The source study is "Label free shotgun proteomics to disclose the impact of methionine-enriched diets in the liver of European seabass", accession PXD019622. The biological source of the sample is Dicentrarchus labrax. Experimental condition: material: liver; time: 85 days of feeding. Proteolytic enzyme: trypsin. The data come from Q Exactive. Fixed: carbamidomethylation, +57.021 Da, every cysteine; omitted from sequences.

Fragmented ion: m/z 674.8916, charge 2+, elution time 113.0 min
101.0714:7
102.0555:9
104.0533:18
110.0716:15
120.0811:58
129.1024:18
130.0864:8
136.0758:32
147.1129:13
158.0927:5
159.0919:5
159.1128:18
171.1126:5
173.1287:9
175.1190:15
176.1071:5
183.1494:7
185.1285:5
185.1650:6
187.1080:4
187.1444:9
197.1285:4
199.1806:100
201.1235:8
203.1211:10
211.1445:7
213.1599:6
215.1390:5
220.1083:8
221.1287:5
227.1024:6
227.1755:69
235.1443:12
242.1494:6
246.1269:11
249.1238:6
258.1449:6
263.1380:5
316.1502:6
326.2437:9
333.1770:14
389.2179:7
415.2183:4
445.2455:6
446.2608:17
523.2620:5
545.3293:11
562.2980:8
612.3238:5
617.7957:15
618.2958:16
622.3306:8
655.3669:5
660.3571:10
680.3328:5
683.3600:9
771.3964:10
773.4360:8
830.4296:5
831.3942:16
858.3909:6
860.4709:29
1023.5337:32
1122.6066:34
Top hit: IIVYSLDVLGEK (near certain, 99%)
Modifications: none
Calculated mass: 1347.7650 Da
Intensity explained: 57%
Bond coverage: 9 of 11
Taxon: Dicentrarchus labrax
Matched peaks:
101.0714:7 <?>
102.0555:9 <imm(E)>
104.0533:18 <?>
110.0716:15 <?>
120.0811:58 <?>
129.1024:18 <y1-H2O>
130.0864:8 <y1-NH3>
136.0758:32 <imm(Y)>
147.1129:13 <y1>
158.0927:5 <?>
159.0919:5 <?>
159.1128:18 <?>
171.1126:5 <internal LG>
173.1287:9 <internal SL-CO>
175.1190:15 <?>
176.1071:5 <?>
183.1494:7 <?>
185.1285:5 <?>
185.1650:6 <internal IV-CO>
187.1080:4 <?>
187.1444:9 <?>
197.1285:4 <?>
199.1806:100 <a2>
201.1235:8 <internal SL>
203.1211:10 <?>
211.1445:7 <?>
213.1599:6 <internal IV>
215.1390:5 <?>
220.1083:8 <?>
221.1287:5 <?>
227.1024:6 <?>
227.1755:69 <b2>
235.1443:12 <internal VY-CO>
242.1494:6 <?>
246.1269:11 <?>
249.1238:6 <?>
258.1449:6 <y2-H2O>
263.1380:5 <internal VY>
316.1502:6 <y3-NH3>
326.2437:9 <b3>
333.1770:14 <y3>
389.2179:7 <?>
415.2183:4 <internal SLDV>
445.2455:6 <?>
446.2608:17 <y4>
523.2620:5 <?>
545.3293:11 <y5>
562.2980:8 <?>
612.3238:5 <?>
617.7957:15 <?>
618.2958:16 <?>
622.3306:8 <?>
655.3669:5 <?>
660.3571:10 <y6>
680.3328:5 <?>
683.3600:9 <?>
771.3964:10 <?>
773.4360:8 <y7>
830.4296:5 <?>
831.3942:16 <?>
858.3909:6 <?>
860.4709:29 <y8>
1023.5337:32 <y9>
1122.6066:34 <y10>